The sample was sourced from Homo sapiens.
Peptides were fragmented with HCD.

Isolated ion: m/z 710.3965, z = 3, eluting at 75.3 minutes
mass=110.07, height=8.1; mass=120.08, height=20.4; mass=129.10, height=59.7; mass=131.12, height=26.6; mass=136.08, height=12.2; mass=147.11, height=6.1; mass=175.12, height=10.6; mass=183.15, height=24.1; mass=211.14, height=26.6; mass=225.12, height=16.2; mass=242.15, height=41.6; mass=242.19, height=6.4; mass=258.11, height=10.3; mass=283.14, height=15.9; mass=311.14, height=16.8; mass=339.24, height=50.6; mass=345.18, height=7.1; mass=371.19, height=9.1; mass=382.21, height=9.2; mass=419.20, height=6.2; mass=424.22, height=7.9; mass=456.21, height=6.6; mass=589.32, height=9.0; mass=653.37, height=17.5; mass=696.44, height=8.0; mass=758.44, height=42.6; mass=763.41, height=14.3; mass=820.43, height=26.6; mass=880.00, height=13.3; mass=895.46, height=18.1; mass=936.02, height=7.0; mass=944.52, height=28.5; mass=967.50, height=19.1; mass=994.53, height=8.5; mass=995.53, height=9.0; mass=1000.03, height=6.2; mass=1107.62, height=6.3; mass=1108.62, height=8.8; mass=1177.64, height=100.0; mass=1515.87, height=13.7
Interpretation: IQESGVPLKPLFGPGYTGIR
Probability: 90%
Lower-ranked matches: none close
PTMs: none; Share of listed intensity explained: 72%; Bonds covered: 9 of 19; Protein match: Ubiquitin carboxyl-terminal hydrolase 5 (USP5, P45974); Protein positions: 310-329; Protein's organism: Homo sapiens; Observed mass: 2128.168 Da; Order not shown by the fragments: I1-Q2, S4-V6, P7-L8, P10-L11, P14-I19
Peak identities:
1177.64  y11
339.24  PLK internal
758.44  y14^2
242.15  b2
944.52  y18^2
211.14  PL internal
820.43  y8
183.15  PL-CO internal
120.08  F immonium
967.50  y9
653.37  y12^2
225.12  b2-NH3
763.41  y7
1515.87  y14
880.00  y17^2
136.08  Y immonium
175.12  y1
258.11  QE internal
382.21  y7^2
371.19  b3
589.32  y11^2
696.44  PLKPLF internal
936.02  y18-NH3^2
242.19  LK internal
1000.03  y19-NH3^2
Likely also present: FYLVYTIQTNR, charge 2, m/z 709.38; its peaks: b2 311.14, b3 424.22, y7 895.46, y8 994.53, y9 1107.62